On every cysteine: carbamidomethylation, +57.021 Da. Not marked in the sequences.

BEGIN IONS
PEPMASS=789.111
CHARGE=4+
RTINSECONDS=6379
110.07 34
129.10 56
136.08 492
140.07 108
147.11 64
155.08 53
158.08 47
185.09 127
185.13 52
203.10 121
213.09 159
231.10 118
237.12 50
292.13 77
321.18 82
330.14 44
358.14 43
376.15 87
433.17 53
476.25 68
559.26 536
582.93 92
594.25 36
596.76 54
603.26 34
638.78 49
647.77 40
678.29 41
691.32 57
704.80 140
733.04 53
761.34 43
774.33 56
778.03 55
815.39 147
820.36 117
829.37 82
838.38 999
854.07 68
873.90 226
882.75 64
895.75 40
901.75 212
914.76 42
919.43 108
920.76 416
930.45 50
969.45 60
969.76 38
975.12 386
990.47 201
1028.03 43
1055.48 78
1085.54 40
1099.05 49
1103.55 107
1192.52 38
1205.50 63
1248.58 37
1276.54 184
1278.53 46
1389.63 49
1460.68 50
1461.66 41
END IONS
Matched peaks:
y1 +K	147.11
y3 +SS	321.18
y10	1192.52
y10(2+)	596.76
y12(2+) +SE	704.80
y13(2+) +I	761.34
y15(2+) +PG	838.38
y15(3+)	559.26
y16(2+) +A	873.90
y16(3+)	582.93
y17(2+) +I	930.45
y22(3+)	815.39
y24(3+) +SD	882.75
y25(3+) +G	901.75
y26(3+) +G	920.76
y27(3+) +Y	975.12
b2 +ET	231.10
b12(2+)	647.77
y1-H2O	129.10
y15-H2O(2+)	829.37
b2-H2O	213.09
b3-H2O	376.15
b4-H2O	433.17
b11-H2O	1205.50
b11-H2O(2+)	603.26
b12-H2O	1276.54
b12-H2O(2+)	638.78
b13-H2O	1389.63
b14-NH3	1461.66
a2	203.10
PG internal	155.08
AI internal	185.13
immonium H	110.07
immonium Y	136.08
What it could be:
  ETYGGSDLREDAIAPGISEHTCMRADSSK: 99%
Chemical formula: C128H205N39O50S2
From protein: V-set and immunoglobulin domain-containing protein 2 (VSIG2, Q96IQ7)
Protein positions: 276-304
Organism: Homo sapiens
Residues whose order the peaks leave open: E1-T2, S6-D7, L8-A12, P15-G16, S18-E19, H20-D26

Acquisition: The sample was taken from Homo sapiens. Sample conditions: material: colorectal tissue, microdissected cells (FFPE); clinical group: adenoma. Protease used: trypsin. Frag. method: HCD.